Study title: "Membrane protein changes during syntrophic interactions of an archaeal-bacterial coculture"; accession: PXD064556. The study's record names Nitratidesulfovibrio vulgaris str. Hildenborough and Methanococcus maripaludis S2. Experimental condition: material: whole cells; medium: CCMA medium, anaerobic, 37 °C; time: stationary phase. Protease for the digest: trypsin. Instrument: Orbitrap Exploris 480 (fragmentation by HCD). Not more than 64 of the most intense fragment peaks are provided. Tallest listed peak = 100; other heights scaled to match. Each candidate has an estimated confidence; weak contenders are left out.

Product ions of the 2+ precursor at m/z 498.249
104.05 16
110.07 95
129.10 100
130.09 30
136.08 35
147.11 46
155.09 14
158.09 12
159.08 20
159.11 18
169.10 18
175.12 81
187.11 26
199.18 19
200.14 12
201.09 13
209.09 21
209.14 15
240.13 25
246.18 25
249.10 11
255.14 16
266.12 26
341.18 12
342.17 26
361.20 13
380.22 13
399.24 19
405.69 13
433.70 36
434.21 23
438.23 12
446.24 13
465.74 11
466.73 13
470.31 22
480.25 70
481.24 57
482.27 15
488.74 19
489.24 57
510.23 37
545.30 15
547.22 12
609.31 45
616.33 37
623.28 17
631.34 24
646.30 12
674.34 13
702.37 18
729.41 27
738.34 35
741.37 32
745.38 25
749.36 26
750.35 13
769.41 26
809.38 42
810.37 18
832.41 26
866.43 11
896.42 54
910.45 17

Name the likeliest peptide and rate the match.
- VSAEVSM(ox)TR	99%

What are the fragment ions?
y1 = 175.12, y4 = 510.23, y5 = 609.31, y6 = 738.34, y7 = 809.38, y8 = 896.42, b2 = 187.11, y1-NH3 = 158.09, y4-CH4SO = 446.24, y6-CH4SO = 674.34, y7-CH4SO = 745.38, b2-H2O = 169.10, b3-H2O = 240.13, a2 = 159.11, p-H2O++ = 489.24, imm. M = 104.05

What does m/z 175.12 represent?
Identity of m/z 175.12: y1 - the last residue (R), charge 1+.